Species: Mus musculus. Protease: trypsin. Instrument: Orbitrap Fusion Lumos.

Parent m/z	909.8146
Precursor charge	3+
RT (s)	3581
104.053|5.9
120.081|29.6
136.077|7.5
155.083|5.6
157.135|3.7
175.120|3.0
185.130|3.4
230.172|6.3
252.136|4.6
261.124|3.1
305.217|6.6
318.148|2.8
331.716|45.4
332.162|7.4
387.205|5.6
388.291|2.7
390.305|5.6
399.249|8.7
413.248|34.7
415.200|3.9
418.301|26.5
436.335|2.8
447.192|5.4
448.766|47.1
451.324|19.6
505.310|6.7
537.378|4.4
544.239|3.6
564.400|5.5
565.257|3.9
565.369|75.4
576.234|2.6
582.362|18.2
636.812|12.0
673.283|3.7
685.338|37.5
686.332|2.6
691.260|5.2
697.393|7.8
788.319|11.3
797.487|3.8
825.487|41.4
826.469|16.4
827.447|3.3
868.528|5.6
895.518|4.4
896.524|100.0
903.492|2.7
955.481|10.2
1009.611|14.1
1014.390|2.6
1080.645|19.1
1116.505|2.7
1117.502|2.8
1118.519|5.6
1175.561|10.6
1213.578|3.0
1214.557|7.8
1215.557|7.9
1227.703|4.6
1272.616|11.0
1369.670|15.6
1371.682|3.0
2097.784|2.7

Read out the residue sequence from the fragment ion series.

The precursor ion (m/z 909.8146, charge 3+) has a neutral mass of 2726.422 Da.

y ions in order from the C-terminus, measured from water plus a proton (19.018):
y1 451.324: +432.306 = K(+304.21)
y2 582.362: +131.038 = M
y3 697.393: +115.031 = D
y5 955.481: +258.088 = a mass that would fit E + E
y7 1175.561: +220.080 = a gap that may be G + Y (this step gives no order)
y8 1272.616: +97.055 = P
y9 1369.670: +97.054 = P
The gap from the last y ion to the whole peptide (MH+) is 1357.76, which corresponds to a gap, not read here

b series, reading in from the N-terminus, initial value a proton (1.007):
b1 418.301: +417.294 = L/I with the terminal +304.21
b2 565.369: +147.068 = F
b4 825.487: +260.118 = a gap that may be L/I + M(+15.99), or P + Y (this step gives no order)
b5 896.524: +71.037 = A
b6 1009.611: +113.087 = L/I
b7 1080.645: +71.034 = A

The complement of y 1369.670 lies 278.12 from b 1080.645: a gap that may be F + M (this step gives no order)

The steps fix (tmtpro)-LF(260.118 Da)ALA(278.12 Da)PP(220.080 Da)(258.088 Da)DMK(tmtpro), where a mass stands for residues that they leave open. L stands for leucine or isoleucine, which have the same mass.

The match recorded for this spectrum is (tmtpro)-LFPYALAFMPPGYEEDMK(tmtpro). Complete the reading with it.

260.118: PY, 260.116 by calculation
278.12: FM, 278.109 by calculation
220.080: GY, 220.085 by calculation
258.088: EE, 258.085 by calculation
Its calculated mass is 2726.399 Da, and the precursor gives 2726.422.

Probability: 0.99
Assignments: 451.324 = y_1, 582.362 = y_2, 697.393 = y_3, 955.481 = y_5, 1175.561 = y_7, 1272.616 = y_8, 636.812 = y_8++, 1369.670 = y_9, 685.338 = y_9++, 418.301 = b_1, 565.369 = b_2, 825.487 = b_4, 896.524 = b_5, 1009.611 = b_6, 1080.645 = b_7, 390.305 = a_1, 537.378 = a_2, 797.487 = a_4, 868.528 = a_5, 155.083 = int(PG), 157.135 = int(AL-CO), 185.130 = int(AL), 252.136 = int(PPG), 261.124 = int(PY), 318.148 = int(PGY), 332.162 = int(PYA), 415.200 = int(PPGY), 447.192 = int(PGYE), 544.239 = int(PPGYE), 576.234 = int(PGYEE), 673.283 = int(PPGYEE), 691.260 = int(PGYEED), 104.053 = imm(M), 120.081 = imm(F), 136.077 = imm(Y), 305.217 = whole tag